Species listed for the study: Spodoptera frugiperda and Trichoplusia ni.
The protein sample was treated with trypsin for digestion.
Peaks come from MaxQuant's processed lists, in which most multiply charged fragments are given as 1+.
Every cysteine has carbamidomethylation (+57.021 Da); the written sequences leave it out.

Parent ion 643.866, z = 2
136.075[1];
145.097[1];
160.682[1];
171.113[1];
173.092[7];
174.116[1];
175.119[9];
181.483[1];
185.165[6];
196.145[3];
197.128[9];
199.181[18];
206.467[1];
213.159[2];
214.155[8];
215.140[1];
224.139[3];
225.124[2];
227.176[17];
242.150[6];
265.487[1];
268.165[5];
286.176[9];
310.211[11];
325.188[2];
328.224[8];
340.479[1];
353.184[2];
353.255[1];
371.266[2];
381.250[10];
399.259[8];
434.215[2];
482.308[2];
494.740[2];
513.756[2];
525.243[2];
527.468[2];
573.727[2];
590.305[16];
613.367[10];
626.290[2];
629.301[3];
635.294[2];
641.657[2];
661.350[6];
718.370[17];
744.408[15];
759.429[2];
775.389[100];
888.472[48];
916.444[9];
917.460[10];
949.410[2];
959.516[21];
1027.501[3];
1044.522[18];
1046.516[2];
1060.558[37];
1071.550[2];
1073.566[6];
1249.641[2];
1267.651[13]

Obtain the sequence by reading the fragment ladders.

Precursor record: m/z 643.866 | charge 2+ | neutral mass 1285.717 Da.

Start at 19.018 (water plus a proton) and follow the y series from the C-terminus:
y1 175.119: +156.101 = R
y3 434.215: +259.096 = perhaps C(+57.02) + V, or M + Q (order unknown)
y ion 590.305: +156.090 = perhaps R, or G + V (order unknown)
y ion 661.350: +71.045 = A
y ion 718.370: +57.020 = G
y ion 775.389: +57.019 = G
y ion 888.472: +113.083 = L/I
y ion 959.516: +71.044 = A
y ion 1060.558: +101.042 = T
From the final y ion to the full peptide (MH+): 226.17 = a mass that would fit L/I + L/I

b series, read from the N-terminus, starting from a proton (1.007):
b2 227.176: +226.169 = a mass that would fit L/I + L/I
b3 328.224: +101.048 = T
b4 399.259: +71.035 = A

These steps get as far as [226.169]TALGGA[156.090][259.096]R, leaving the gaps open. L is written for L/I.

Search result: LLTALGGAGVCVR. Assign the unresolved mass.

226.169: LL, 226.168 by calculation
156.090: GV, 156.090 by calculation
259.096: C[Carbamidomethyl]V, 259.099 by calculation
Calculated mass 1285.718 Da; observed 1285.717 Da.

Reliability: 99%
Fragment annotation:
* 145.10 = internal-TA-CO
* 171.11 = internal-LG
* 173.09 = internal-TA
* 175.12 = y1
* 197.13 = internal-LT-H2O
* 199.18 = a2
* 215.14 = internal-LT
* 227.18 = b2
* 242.15 = internal-ALG
* 268.17 = internal-LTA-H2O
* 286.18 = internal-LTA
* 310.21 = b3-H2O
* 328.22 = b3
* 371.27 = a4
* 381.25 = b4-H2O
* 399.26 = b4
* 434.22 = y3
* 590.31 = y5
* 661.35 = y6
* 718.37 = y7
* 775.39 = y8
* 888.47 = y9
* 959.52 = y10
* 1060.56 = y11